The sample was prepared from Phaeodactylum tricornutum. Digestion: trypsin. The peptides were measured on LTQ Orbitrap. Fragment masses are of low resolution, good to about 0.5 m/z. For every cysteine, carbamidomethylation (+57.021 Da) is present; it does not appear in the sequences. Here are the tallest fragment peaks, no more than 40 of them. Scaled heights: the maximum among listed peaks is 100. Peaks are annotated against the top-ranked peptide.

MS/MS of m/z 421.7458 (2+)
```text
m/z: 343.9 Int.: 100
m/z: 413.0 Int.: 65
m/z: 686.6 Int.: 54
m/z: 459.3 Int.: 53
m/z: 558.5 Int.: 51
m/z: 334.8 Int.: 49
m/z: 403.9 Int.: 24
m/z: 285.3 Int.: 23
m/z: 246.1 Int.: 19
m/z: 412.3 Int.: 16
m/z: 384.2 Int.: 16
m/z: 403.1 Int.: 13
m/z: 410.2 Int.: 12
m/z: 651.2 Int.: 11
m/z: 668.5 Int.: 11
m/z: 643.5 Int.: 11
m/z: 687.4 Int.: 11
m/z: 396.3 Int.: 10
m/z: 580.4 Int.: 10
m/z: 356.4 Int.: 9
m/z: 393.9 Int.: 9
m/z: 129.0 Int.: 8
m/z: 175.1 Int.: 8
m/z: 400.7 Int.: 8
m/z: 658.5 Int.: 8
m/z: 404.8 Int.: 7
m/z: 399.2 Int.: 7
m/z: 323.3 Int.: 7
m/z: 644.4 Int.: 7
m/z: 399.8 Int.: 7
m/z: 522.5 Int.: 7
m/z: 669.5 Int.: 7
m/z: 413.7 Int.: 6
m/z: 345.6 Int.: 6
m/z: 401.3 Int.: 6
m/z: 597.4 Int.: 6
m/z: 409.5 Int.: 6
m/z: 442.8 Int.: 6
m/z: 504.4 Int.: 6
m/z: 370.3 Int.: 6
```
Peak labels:
343.9 → y6^2
413.0 → precursor-H2O^2
686.6 → y6
459.3 → y4
558.5 → y5
285.3 → b3
246.1 → y2
384.2 → b4
668.5 → b7
687.4 → y6 M+1
580.4 → b6-NH3
356.4 → a4
175.1 → y1
597.4 → b6
Candidates:
  GVQVNVAR (high)
Precursor error: +0.1 ppm
Matched intensity: 62%
Protein: Uncharacterized protein (PHATRDRAFT_49764, B7GBT9)
Location: 154-161
Species: Phaeodactylum tricornutum
Measured neutral mass: 841.477 Da